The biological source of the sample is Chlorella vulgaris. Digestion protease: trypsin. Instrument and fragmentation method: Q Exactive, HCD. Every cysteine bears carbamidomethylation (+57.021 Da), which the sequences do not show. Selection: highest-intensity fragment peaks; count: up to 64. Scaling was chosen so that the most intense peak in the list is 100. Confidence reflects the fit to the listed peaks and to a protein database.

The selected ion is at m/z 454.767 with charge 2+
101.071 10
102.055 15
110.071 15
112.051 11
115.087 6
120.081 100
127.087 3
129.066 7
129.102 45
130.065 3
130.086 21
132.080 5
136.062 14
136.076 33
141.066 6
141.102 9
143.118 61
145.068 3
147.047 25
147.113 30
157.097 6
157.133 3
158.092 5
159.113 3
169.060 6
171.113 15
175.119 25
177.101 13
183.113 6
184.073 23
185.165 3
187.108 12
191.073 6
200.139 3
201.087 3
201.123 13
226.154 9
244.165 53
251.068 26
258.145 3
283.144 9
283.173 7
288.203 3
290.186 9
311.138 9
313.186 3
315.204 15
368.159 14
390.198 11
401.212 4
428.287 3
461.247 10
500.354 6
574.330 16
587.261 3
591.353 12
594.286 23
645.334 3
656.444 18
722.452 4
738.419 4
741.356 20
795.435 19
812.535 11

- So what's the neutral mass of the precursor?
  907.519 Da, i.e. (m/z − 1.00728) × 2.

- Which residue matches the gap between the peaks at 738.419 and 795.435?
  Here the gap is 57.016, a match for glycine (G) with its residue mass of 57.021.

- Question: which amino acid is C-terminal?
  K (lysine).

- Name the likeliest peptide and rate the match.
  LGFYLAPK
Estimated confidence: 99%

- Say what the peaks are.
  120.081 is immonium F; 129.102 is y(1)-H2O; 130.086 is y(1)-NH3; 136.076 is immonium Y; 143.118 is a(2); 147.113 is y(1); 171.113 is b(2); 226.154 is y(2)-H2O; 244.165 is y(2); 283.144 is internal-FY-CO; 290.186 is a(3); 311.138 is internal-FY; 315.204 is y(3); 368.159 is internal-GFY; 428.287 is y(4); 591.353 is y(5); 738.419 is y(6); 795.435 is y(7)

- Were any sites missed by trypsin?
  None present.